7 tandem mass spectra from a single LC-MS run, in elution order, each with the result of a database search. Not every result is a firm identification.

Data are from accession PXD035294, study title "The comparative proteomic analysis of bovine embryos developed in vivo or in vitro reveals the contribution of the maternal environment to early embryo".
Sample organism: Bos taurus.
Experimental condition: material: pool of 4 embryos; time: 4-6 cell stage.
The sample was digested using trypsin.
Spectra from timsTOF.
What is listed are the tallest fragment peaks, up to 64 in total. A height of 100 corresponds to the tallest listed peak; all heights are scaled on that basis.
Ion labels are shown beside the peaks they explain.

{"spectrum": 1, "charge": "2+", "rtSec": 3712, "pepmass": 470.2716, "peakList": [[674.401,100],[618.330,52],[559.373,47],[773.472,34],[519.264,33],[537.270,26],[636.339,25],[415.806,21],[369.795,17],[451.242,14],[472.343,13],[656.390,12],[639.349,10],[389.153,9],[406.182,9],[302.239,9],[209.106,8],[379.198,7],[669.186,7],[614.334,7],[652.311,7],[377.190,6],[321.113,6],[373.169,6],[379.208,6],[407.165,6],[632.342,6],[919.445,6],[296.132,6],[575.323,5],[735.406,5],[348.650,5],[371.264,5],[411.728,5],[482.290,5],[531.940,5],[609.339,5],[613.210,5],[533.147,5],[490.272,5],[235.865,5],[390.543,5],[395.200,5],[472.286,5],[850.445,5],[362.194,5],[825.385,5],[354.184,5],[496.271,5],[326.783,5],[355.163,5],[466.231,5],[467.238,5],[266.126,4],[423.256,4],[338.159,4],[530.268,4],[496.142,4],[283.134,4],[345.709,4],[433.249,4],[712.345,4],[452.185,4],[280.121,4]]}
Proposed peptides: no confident match

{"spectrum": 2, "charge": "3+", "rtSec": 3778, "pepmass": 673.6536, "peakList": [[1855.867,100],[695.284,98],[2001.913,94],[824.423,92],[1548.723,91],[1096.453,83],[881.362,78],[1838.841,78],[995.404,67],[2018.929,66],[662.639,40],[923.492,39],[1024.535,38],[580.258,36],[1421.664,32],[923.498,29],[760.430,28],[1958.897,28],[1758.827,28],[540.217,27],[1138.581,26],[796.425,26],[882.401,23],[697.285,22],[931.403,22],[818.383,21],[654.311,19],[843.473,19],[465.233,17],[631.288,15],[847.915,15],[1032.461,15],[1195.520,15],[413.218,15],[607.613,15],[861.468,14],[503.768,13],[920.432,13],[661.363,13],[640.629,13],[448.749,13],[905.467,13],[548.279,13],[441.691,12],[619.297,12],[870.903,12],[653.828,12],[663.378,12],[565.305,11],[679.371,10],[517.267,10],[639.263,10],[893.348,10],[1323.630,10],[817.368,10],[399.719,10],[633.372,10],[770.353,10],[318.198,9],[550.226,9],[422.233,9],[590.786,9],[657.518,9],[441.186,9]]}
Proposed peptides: unidentified

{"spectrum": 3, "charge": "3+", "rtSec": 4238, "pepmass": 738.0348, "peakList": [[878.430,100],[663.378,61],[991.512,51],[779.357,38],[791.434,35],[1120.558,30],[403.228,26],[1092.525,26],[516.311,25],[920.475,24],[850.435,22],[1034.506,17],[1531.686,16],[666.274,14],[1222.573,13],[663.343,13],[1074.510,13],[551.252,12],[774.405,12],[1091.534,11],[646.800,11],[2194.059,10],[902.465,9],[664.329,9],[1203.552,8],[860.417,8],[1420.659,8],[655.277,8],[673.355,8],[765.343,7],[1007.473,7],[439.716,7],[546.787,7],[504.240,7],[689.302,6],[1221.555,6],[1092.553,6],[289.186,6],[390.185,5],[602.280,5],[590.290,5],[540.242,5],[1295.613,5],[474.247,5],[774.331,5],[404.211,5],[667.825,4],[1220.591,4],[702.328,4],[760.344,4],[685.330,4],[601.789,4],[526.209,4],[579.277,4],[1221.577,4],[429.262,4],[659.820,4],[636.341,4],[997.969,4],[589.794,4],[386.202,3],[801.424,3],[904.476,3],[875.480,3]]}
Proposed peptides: not identified

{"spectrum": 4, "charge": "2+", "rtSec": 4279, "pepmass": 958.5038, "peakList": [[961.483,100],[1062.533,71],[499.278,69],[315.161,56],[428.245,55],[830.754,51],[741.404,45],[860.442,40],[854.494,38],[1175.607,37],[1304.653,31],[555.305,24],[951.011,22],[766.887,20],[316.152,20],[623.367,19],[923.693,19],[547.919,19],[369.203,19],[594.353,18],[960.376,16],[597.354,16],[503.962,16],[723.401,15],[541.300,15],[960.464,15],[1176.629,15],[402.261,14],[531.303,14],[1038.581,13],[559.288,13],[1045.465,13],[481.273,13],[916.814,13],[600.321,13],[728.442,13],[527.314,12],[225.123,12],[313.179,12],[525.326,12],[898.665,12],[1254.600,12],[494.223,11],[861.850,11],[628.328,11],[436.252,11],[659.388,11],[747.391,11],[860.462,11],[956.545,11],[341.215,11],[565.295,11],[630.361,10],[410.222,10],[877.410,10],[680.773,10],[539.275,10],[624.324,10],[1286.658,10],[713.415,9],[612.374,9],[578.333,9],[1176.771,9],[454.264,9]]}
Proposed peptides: unassigned

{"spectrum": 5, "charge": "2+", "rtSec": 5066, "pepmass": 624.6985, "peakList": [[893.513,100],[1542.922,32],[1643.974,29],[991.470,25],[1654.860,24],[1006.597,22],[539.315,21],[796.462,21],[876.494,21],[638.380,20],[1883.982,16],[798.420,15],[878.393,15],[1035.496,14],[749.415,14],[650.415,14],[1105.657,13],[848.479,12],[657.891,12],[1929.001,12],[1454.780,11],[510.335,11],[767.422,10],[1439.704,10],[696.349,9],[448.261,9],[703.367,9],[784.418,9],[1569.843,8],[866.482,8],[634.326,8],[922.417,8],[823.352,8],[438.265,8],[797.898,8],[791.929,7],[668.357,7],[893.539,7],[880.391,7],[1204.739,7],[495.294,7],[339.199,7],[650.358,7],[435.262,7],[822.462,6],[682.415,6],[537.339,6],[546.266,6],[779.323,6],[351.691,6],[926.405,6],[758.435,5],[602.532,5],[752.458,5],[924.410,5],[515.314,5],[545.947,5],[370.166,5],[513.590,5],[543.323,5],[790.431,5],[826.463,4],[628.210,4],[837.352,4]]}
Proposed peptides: no confident match

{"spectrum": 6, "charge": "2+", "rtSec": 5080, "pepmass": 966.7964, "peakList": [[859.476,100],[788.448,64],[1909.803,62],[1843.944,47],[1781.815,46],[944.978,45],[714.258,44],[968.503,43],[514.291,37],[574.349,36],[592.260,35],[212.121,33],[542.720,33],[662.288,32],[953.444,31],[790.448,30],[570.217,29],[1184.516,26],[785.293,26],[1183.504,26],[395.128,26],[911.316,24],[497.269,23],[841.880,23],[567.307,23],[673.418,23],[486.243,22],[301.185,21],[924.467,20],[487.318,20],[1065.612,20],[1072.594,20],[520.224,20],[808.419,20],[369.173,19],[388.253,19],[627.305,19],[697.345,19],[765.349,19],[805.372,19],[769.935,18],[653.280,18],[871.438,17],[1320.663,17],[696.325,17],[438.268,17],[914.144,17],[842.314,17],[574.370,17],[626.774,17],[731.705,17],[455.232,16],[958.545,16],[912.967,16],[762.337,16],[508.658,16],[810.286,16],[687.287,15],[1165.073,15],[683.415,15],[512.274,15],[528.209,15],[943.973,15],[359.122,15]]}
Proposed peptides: not identified

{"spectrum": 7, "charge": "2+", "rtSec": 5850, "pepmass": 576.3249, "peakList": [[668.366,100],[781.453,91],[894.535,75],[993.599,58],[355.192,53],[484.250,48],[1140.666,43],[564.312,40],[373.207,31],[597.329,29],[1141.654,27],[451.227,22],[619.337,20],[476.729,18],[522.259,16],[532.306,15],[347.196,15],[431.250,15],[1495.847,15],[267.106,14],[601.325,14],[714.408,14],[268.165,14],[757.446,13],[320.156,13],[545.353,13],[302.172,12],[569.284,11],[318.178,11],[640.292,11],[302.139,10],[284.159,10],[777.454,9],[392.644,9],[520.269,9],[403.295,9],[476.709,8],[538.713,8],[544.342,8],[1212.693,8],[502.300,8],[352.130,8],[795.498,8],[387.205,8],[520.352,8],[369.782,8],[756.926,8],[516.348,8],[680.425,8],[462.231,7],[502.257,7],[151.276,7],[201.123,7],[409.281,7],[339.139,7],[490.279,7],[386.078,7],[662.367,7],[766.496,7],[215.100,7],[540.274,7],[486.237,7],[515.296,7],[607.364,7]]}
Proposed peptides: unassigned